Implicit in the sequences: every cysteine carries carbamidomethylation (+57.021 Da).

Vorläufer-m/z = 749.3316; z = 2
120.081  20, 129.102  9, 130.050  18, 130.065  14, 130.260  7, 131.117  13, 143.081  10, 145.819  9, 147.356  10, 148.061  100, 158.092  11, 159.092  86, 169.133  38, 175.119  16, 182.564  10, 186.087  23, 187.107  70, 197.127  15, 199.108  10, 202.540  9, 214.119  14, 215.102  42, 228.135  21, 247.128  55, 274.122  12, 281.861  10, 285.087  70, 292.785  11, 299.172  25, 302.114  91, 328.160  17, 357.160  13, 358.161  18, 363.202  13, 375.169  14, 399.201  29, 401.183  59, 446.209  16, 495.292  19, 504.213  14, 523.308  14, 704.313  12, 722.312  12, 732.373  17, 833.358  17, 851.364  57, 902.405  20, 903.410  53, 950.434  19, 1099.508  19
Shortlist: {"LCTAFEEVWDVE": "very strong"}
Modified residues: only the fixed ones; Mass error: -0.5 ppm; Matched intensity: 41%; Bond coverage: 8 of 11; Source protein: 18S rRNA (pseudouridine-N1)-methyltransferase (LOC113492521, A0A7E5VBY9); Protein's organism: Trichoplusia ni; Precursor neutral mass: 1496.649 Da
Peak assignments:
m/z 120.08: F immonium
m/z 130.05: y_1-H2O
m/z 148.06: y_1
m/z 159.09: W immonium
m/z 247.13: y_2
m/z 274.12: b_2
m/z 357.16: b_3-H2O
m/z 358.16: internal EEV
m/z 375.17: b_3
m/z 401.18: internal VWD
m/z 446.21: b_4
m/z 704.31: b_6-H2O
m/z 722.31: b_6
m/z 833.36: b_7-H2O
m/z 851.36: b_7
m/z 950.43: b_8

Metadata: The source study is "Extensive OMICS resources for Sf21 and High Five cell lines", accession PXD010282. Species in the dataset: Spodoptera frugiperda and Trichoplusia ni. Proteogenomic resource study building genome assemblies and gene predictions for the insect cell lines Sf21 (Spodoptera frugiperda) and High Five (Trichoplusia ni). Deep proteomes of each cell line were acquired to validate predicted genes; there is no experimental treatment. Experimental condition: strain: High Five; material: cells; extract: tryptic peptides, high pH reversed-phase prefractionated; method: MaxQuant Andromeda peak list, HCD FTMS. Protease: trypsin. The peak lists were processed by MaxQuant, which moves fragments of known charge to their 1+ m/z.